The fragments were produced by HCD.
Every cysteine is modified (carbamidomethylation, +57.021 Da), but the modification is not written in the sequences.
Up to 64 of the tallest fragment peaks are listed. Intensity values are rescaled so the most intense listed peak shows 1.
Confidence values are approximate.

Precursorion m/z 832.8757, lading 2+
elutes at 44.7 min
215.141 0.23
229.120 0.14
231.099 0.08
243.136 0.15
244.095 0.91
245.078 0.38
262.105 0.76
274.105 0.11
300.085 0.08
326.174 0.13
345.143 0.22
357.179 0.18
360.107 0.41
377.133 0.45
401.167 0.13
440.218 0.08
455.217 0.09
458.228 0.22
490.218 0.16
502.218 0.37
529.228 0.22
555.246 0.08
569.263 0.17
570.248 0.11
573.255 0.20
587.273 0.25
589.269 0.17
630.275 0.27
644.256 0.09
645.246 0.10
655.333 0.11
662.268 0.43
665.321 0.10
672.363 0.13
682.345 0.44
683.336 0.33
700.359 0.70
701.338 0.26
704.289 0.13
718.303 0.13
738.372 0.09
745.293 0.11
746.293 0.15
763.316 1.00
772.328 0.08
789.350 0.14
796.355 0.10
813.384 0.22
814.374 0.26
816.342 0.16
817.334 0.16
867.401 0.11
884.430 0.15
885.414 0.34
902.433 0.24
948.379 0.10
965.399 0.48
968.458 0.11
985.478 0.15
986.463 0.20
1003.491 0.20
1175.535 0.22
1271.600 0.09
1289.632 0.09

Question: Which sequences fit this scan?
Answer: EITENLMATGDLDQD
Posterior probability: 0.99

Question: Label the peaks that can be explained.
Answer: a2 = 215.141 | internal-DL = 229.120 | internal-TE = 231.099 | b2 = 243.136 | y2-H2O = 244.095 | y2-NH3 = 245.078 | y2 = 262.105 | internal-TGD = 274.105 | b3-H2O = 326.174 | internal-TEN = 345.143 | internal-ENL = 357.179 | y3-NH3 = 360.107 | y3 = 377.133 | internal-GDLD = 401.167 | b4-H2O = 455.217 | internal-ITEN = 458.228 | y4 = 490.218 | b5-H2O = 569.263 | b5-NH3 = 570.248 | b5 = 587.273 | y6-H2O = 644.256 | y6-NH3 = 645.246 | y6 = 662.268 | a6 = 672.363 | b6-H2O = 682.345 | b6-NH3 = 683.336 | b6 = 700.359 | y7-NH3 = 746.293 | y7 = 763.316 | b7-H2O = 813.384 | b7-NH3 = 814.374 | y8-H2O = 816.342 | y8-NH3 = 817.334 | b8-H2O = 884.430 | b8-NH3 = 885.414 | b8 = 902.433 | y9-NH3 = 948.379 | y9 = 965.399 | b9-H2O = 985.478 | b9-NH3 = 986.463 | b9 = 1003.491 | b11 = 1175.535 | b12-NH3 = 1271.600

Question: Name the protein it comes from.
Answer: Plastin-2 (LCP1, P13796), residues 52 to 66.